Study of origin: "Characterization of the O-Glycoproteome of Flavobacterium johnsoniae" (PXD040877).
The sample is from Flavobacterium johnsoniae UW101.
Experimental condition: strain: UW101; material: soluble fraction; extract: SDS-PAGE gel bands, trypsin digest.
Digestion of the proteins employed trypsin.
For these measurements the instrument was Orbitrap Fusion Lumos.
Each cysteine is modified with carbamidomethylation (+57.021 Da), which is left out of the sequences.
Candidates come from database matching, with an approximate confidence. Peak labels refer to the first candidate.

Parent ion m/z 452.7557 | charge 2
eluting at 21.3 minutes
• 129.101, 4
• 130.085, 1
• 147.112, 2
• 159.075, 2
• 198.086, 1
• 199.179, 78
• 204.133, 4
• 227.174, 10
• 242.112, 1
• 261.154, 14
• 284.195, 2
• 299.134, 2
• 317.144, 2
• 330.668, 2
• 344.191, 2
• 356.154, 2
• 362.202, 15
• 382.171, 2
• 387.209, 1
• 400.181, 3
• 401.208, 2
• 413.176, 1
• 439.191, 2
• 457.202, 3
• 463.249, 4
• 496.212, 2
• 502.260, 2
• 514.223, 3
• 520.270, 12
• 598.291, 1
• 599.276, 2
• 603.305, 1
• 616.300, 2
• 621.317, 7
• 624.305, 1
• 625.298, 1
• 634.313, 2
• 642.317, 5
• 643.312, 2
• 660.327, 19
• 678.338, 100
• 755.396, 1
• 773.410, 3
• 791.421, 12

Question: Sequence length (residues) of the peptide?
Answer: 10 residues in total.

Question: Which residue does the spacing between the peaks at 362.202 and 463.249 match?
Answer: The difference is 101.047, which corresponds to threonine (T), residue mass 101.048.

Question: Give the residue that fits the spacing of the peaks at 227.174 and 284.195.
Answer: Between the peaks lies a gap of 57.021, matching glycine (G), for which the residue mass is 57.021.

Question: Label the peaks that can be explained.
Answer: y(1) +K 147.112, y(2) +G 204.133, y(3) +G 261.154, y(4) +T 362.202, y(5) +T 463.249, y(6) +G 520.270, y(7) +T 621.317, y(8) +G 678.338, y(9) +I 791.421, b(2) +LI 227.174, b(3) +G 284.195, y(1)-H2O 129.101, y(1)-NH3 130.085, y(4)-H2O 344.191, y(6)-H2O 502.260, y(7)-H2O 603.305, y(8)-H2O 660.327, y(8)-H2O^2 330.668, y(9)-H2O 773.410, y(9)-H2O^2 387.209, a(2) 199.179, int. GT 159.075, int. GTGT 317.144

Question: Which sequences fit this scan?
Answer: LIGTGTTGGK
Estimated probability: 0.99